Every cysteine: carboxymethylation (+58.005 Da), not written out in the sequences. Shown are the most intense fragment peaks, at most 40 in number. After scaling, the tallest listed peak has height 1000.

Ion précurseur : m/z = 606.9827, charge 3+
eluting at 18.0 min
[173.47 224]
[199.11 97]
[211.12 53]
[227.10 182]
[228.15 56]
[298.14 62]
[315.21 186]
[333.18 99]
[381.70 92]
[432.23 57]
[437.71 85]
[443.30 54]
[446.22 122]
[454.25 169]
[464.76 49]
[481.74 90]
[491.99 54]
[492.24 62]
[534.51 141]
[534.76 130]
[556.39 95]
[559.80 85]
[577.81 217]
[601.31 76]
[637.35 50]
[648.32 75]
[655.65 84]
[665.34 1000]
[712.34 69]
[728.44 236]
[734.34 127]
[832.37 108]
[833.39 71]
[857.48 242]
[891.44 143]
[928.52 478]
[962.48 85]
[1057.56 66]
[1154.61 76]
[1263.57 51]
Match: ARPEPNPEAEGDLKPAK [99%]
Modifications: none
Chemical formula: C78H127N23O27
Calculated mass: 1817.9272 Da
Precursor error: -0.5 ppm
Explained intensity: 78%
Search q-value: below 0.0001
Observed mass: 1817.926 Da
Matched peaks: y3 315.21, y4 443.30, y5 556.39, y7 728.44, y8 857.48, y9 928.52, y9^2 464.76, y10 1057.56, y11 1154.61, y11^2 577.81, b2 228.15, b4 454.25, b6 665.34, b6^2 333.18, b7^2 381.70, b8 891.44, b8^2 446.22, b9 962.48, b9^2 481.74, b12 1263.57, b2-NH3 211.12, b6-NH3 648.32, b8-NH3^2 437.71, a6 637.35, precursor-NH3^3 601.31, PE-CO internal 199.11, PE internal 227.10, PEA internal 298.14

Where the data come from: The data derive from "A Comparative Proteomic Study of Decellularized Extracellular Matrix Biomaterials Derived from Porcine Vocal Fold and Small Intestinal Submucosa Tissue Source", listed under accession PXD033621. Sample species: Sus scrofa. Experimental condition: material: vocal fold; treatment: native (not decellularized). The peptides come from proteins digested with trypsin. Measured on Orbitrap Fusion.